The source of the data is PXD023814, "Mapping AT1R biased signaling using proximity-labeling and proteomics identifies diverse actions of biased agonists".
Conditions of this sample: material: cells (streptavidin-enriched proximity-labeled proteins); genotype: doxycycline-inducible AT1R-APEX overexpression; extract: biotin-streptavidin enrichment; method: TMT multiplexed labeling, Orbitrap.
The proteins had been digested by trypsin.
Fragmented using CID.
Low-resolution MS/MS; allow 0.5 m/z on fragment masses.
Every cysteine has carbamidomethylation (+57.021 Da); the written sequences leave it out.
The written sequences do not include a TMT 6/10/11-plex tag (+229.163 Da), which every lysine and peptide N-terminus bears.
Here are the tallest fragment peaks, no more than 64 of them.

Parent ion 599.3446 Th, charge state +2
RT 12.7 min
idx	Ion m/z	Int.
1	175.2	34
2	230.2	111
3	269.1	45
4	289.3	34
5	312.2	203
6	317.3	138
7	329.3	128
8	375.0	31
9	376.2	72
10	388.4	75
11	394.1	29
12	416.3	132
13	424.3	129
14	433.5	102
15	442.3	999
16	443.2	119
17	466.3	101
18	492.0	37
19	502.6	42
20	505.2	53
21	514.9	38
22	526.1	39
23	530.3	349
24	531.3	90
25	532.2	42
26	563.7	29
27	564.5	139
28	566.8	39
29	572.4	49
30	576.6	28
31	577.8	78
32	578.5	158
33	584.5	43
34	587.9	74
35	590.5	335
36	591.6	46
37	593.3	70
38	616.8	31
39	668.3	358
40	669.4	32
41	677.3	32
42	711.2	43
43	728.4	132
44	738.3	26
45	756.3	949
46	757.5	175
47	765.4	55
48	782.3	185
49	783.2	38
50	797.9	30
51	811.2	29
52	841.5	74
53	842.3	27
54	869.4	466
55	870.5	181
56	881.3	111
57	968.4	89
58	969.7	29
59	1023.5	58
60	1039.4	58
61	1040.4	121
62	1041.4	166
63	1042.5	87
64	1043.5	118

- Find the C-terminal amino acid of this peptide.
  R = arginine.

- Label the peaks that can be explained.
  175.2 is y1, 312.2 is y3-NH3, 317.3 is b1, 329.3 is y3, 388.4 is a2, 416.3 is b2, 442.3 is y4, 443.2 is y4 isotope, 530.3 is b3, 531.3 is b3 isotope, 590.5 is p-H2O++, 668.3 is y6, 669.4 is y6 isotope, 728.4 is a5, 738.3 is b5-H2O, 756.3 is b5, 757.5 is b5 isotope, 765.4 is y7-NH3, 782.3 is y7, 783.2 is y7 isotope, 841.5 is a6, 869.4 is b6, 870.5 is b6 isotope, 881.3 is y8, 1023.5 is b8

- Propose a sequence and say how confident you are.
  {"SVNPEIPGR": 0.99}

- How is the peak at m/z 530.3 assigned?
  m/z 530.3 = b3; the first 3 residues (SVN), charge 1+.

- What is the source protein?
  SH3 domain-containing protein 19 (SH3D19, Q5HYK7), residues 114 to 122.

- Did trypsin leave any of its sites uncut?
  None.

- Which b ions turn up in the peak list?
  b1, b2, b3, b5, b6 and b8.